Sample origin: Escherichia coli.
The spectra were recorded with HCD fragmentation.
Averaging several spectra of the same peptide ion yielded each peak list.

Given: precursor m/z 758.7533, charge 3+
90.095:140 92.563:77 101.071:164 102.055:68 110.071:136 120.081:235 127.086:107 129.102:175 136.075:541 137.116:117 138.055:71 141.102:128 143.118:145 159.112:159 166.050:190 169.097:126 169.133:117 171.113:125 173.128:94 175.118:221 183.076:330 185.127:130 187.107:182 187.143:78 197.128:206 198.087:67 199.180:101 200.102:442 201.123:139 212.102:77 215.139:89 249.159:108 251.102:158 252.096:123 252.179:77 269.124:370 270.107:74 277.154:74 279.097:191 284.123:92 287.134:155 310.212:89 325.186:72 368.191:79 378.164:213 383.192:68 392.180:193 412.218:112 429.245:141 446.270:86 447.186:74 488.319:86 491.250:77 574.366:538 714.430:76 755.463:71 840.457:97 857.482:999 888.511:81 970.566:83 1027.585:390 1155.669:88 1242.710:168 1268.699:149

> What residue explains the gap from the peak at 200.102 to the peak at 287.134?
The observed gap, 87.032, agrees with the residue mass of serine (S), 87.032.

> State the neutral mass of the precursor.
(m/z − 1.00728) × 3 = 2273.238 Da.

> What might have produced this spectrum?
AQSVVDY[+43.0058]LISKGIPADKISAR (99%)

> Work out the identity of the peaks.
101.071 (Q immonium), 136.075 (Y immonium), 141.102 (int PA-CO), 143.118 (int GI-CO), 159.112 (int SV-CO), 169.097 (int PA), 171.113 (int GI), 173.128 (int IS-CO), 175.118 (y1), 183.076 (b2-NH3), 187.107 (int SV), 200.102 (b2), 201.123 (int IS), 269.124 (b3-H2O), 270.107 (b3-NH3), 284.123 (int PAD), 287.134 (b3), 368.191 (b4-H2O), 412.218 (int PADK), 429.245 (y8++), 446.270 (y4), 574.366 (y5), 840.457 (y8-NH3), 857.482 (y8), 970.566 (y9), 1027.585 (y10), 1242.710 (y12)